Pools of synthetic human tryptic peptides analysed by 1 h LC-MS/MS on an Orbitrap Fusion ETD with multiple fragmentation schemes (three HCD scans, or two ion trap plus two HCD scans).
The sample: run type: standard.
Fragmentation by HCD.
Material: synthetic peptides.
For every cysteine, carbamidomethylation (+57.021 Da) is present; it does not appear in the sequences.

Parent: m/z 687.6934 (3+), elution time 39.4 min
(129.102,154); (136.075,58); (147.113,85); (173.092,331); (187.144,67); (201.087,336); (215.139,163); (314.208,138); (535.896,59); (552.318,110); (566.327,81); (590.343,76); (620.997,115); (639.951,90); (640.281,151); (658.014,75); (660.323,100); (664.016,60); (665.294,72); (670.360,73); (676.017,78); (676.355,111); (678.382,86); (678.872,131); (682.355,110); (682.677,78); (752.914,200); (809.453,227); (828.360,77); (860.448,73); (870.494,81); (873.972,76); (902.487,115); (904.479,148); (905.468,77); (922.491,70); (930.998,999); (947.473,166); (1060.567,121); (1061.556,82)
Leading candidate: AEGGELMSRLLSENADLKK
P(correct): 0.90
Alternatives: nothing close
Mods: none; Elemental formula: C86H149N25O31S; Calculated mass: 2060.0572 Da; Precursor error: +0.6 ppm; Matched intensity: 59%; Backbone bonds with an ion: 8 of 18
Ion assignments: [(930.998, "y17²⁺"), (201.087, "b2"), (173.092, "a2"), (809.453, "y14²⁺"), (752.914, "y13²⁺"), (129.102, "y1-H2O"), (904.479, "y8"), (314.208, "int(LLS)"), (678.872, "y12-NH3²⁺"), (620.997, "y17³⁺"), (902.487, "y16²⁺"), (678.382, "y12-H2O²⁺"), (147.113, "y1"), (873.972, "y15²⁺"), (922.491, "y17-NH3²⁺"), (664.016, "y18³⁺")]